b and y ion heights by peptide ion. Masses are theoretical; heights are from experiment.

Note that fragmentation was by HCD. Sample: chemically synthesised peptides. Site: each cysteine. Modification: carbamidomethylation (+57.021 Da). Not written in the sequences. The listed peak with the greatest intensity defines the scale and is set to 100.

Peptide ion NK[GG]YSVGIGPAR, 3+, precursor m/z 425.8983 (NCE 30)
172.108 8 y3^2
175.119 13 y1
200.619 7 y4^2
246.156 9 y2
257.161 1 y5^2
343.209 24 y3
357.188 8 b2
400.230 100 y4
513.314 13 y5
520.251 4 b3
570.336 39 y6
607.283 6 b4
669.404 4 y7
706.352 3 b5
756.436 3 y8
763.373 17 b6

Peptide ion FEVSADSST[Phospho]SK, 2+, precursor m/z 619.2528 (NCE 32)
147.113 4 y1
234.145 6 y2
277.118 100 b2
376.187 7 b3
481.197 2 y9^2
534.256 2 b5
589.223 10 y5
704.250 10 y6
775.287 16 y7
862.319 46 y8
961.387 38 y9
1090.430 4 y10

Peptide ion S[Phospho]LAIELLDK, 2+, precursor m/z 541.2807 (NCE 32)
147.113 19 y1
262.140 21 y2
281.090 14 b2
352.127 17 b3
375.224 16 y3
488.308 19 y4
617.350 46 y5
730.435 100 y6
801.472 75 y7
914.556 7 y8

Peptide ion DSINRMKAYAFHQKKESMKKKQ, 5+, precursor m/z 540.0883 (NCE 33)
147.076 100 y1
203.066 19 b2
266.184 3 y4^2
275.171 17 y2
293.651 3 b5^2
331.705 2 y5^2
336.195 2 y8^3
375.221 12 y6^2
403.266 9 y3
421.580 3 y10^3
439.742 5 y7^2
458.737 9 b8^2
467.266 12 y11^3
478.903 3 b12^3
503.789 9 y8^2
516.289 11 y12^3
531.361 8 y4
539.968 16 y13^3
567.837 12 y9^2
575.787 3 b10^2
586.294 11 b5
594.322 17 y14^3
606.986 5 b15^3
618.001 25 y15^3
631.866 11 y10^2
649.322 8 b11^2
700.396 11 y11^2
717.335 6 b6
717.851 9 b12^2
749.434 5 y6
765.389 6 b19^3
773.930 6 y12^2
809.448 11 y13^2
878.476 5 y7